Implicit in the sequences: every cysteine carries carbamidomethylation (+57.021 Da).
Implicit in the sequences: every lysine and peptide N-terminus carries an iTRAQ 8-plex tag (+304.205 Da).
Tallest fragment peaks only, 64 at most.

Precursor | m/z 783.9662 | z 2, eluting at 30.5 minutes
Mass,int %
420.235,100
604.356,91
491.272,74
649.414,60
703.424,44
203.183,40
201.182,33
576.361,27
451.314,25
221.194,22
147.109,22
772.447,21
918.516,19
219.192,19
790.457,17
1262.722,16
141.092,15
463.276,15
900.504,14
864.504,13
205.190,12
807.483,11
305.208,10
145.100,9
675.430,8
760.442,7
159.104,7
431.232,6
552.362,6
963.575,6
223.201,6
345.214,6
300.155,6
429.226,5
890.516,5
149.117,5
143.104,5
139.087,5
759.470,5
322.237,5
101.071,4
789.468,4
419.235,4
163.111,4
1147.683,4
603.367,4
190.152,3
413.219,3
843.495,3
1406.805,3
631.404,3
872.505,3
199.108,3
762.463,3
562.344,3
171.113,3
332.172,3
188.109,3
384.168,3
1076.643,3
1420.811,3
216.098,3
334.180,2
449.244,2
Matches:
#1 DALVSQPTK (prob. 0.99)
Calculated mass: 1565.9238 Da
Explained intensity: 66%
Backbone bonds with an ion: 8 of 8
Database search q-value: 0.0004
Stretches of unproven order: none
Identified fragments:
451.314	y1 +K
552.362	y2 +T
649.414	y3 +P
864.504	y5 +SQ
963.575	y6 +V
1076.643	y7 +L
1147.683	y8 +A
420.235	b1 +D
491.272	b2 +A
604.356	b3 +L
703.424	b4 +V
790.457	b5 +S
918.516	b6 +Q
631.404	y3-H2O
759.470	y4-H2O
760.442	y4-NH3
772.447	b5-H2O
900.504	b6-H2O
463.276	a2
576.361	a3
675.430	a4
762.463	a5
890.516	a6
171.113	internal PT-CO
199.108	internal PT
216.098	internal SQ
101.071	Imm-Q
305.208	intact tag

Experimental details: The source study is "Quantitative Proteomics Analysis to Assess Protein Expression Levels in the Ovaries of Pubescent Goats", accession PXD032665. Sample from Capra hircus. Proteins were subjected to digestion with trypsin. Spectrometer: Q Exactive HF.